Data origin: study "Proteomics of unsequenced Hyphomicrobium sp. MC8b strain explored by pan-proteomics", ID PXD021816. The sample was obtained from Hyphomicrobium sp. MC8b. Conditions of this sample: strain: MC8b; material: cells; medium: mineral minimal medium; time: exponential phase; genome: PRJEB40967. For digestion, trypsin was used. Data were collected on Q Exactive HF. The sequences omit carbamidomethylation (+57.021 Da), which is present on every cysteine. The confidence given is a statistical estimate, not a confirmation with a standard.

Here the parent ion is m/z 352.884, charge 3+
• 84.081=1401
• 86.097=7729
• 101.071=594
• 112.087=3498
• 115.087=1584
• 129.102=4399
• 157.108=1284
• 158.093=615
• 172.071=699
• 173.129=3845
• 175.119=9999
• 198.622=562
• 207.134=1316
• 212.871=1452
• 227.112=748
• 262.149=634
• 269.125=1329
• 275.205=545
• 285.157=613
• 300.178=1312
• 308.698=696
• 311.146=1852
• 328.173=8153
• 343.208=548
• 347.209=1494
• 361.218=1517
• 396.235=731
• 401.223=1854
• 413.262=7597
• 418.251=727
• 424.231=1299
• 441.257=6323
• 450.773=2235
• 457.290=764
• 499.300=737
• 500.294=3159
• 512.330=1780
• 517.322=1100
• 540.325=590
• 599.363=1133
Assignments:
y1 +R: 175.119
y3 +SR: 418.251
y4 +V: 517.322
y5++ +V: 308.698
y8++ +GNI: 450.773
b3 +RGN: 328.173
b4 +I: 441.257
b5 +V: 540.325
y1-H2O: 157.108
y1-NH3: 158.093
y3-NH3: 401.223
y4-NH3: 500.294
y5-NH3: 599.363
b3-NH3: 311.146
b4-NH3: 424.231
a3: 300.178
a4: 413.262
a5: 512.330
precursor-NH3+++: 347.209
GN internal: 172.071
GNI internal: 285.157
VSR internal: 343.208
immonium L/I: 86.097
immonium R-NH3: 112.087
Candidate: RGNIVVSRR, probability 99%
Modified residues: none
Chemical formula: C43H81N19O12
Share of listed intensity explained: 75%
Backbone bonds with an ion: 6 of 8
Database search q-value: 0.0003
Order not fixed by the main ion series: G2-N3, S7-R8